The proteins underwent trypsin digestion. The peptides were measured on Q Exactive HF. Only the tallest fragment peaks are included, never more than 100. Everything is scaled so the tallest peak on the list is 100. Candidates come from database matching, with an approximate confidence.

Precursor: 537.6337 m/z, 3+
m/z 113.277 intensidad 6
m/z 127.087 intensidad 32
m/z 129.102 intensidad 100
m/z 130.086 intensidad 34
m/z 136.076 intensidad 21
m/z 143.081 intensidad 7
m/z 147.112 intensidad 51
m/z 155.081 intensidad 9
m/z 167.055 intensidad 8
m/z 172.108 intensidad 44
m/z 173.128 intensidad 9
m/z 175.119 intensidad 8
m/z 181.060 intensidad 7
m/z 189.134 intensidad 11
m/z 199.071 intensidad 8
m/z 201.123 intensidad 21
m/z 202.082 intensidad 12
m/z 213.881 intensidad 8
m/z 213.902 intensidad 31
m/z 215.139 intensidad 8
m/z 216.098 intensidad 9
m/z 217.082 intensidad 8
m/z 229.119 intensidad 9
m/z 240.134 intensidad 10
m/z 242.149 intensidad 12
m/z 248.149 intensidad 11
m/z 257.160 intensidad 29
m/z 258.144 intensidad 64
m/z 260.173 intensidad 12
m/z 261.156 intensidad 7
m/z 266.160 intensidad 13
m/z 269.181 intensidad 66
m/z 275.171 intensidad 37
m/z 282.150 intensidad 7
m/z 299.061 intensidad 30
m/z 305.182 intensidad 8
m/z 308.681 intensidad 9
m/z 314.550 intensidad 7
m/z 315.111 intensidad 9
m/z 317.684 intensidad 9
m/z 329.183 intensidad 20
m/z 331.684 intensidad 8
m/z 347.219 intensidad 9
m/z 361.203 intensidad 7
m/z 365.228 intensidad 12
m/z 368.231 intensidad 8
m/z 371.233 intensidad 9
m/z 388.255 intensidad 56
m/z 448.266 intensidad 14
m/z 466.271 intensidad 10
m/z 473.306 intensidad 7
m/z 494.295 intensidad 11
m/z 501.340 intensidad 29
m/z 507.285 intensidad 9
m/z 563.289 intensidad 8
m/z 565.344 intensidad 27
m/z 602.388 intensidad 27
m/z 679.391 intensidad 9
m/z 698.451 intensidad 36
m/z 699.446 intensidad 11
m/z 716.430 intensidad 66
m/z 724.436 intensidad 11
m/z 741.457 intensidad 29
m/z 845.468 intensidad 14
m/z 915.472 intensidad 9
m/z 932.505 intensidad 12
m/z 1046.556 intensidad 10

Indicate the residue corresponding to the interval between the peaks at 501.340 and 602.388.
A gap of 101.048 fits threonine (T), residue mass 101.048.

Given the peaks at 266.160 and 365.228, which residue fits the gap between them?
The distance between the peaks is 99.068, which fits the residue mass of valine (V), 99.068.

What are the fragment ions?
129.102 = y1-H2O+; 130.086 = y1-NH3+; 147.112 = y1+; 173.128 = internal VT-CO; 199.071 = internal SE-H2O; 201.123 = internal VT; 202.082 = internal NS; 215.139 = internal TL; 216.098 = internal NT; 217.082 = internal SE; 242.149 = internal LQ; 248.149 = b2-H2O+; 257.160 = y2-H2O+; 258.144 = y2-NH3+; 266.160 = b2+; 275.171 = y2+; 329.183 = internal NTL; 331.684 = b6-NH3++; 347.219 = b3-H2O+; 365.228 = b3+; 371.233 = y3-NH3+; 388.255 = y3+; 448.266 = b4-H2O+; 466.271 = b4+; 501.340 = y4+; 565.344 = b5+; 602.388 = y5+; 679.391 = b6+; 716.430 = y6+; 845.468 = y7+; 915.472 = y8-NH3+; 932.505 = y8+; 1046.556 = y9+

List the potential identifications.
HKVTVNSENTLLQK - 99%

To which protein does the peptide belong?
NTR domain-containing protein (DPMN_187031, A0A9D4DN93), residues 1120 to 1133 (other genes whose proteins hold it: 1).

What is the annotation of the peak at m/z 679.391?
The identity of the m/z 679.391 peak is b6+: the first 6 residues (HKVTVN), charge 1+.

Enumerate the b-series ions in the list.
b2, b3, b4, b5 and b6.

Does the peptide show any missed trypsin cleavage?
Number missed: 1, directly after K2.